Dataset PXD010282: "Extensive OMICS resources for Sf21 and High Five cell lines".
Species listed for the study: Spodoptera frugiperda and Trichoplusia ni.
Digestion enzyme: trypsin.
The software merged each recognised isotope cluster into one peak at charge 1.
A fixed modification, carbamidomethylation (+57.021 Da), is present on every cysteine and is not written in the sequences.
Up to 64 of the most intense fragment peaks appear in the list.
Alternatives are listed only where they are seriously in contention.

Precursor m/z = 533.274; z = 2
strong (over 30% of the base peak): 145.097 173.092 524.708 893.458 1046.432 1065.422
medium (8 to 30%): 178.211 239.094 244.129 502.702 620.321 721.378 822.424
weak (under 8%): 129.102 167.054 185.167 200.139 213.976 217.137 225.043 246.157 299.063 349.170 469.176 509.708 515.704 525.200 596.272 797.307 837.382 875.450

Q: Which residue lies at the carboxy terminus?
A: The residue is lysine (K).

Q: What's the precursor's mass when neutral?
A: From (m/z − 1.00728) × 2 we get 1064.533 Da.

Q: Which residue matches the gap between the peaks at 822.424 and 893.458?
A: The step is 71.034; alanine (A) has residue mass 71.037 and matches it.

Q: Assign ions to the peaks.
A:
  349.170 y3 +SDK
  620.321 y6 +SAL
  721.378 y7 +T
  822.424 y8 +T
  893.458 y9 +A
  173.092 b2 +TA
  244.129 b3 +A
  129.102 y1-H2O
  875.450 y9-H2O
  145.097 a2

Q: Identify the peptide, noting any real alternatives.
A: TAATTSALSDK
Confidence in the match: 0.99

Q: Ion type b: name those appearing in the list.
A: b2 and b3.

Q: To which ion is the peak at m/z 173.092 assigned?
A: For m/z 173.092, the assignment is b2: the first 2 residues (TA), charge 1+.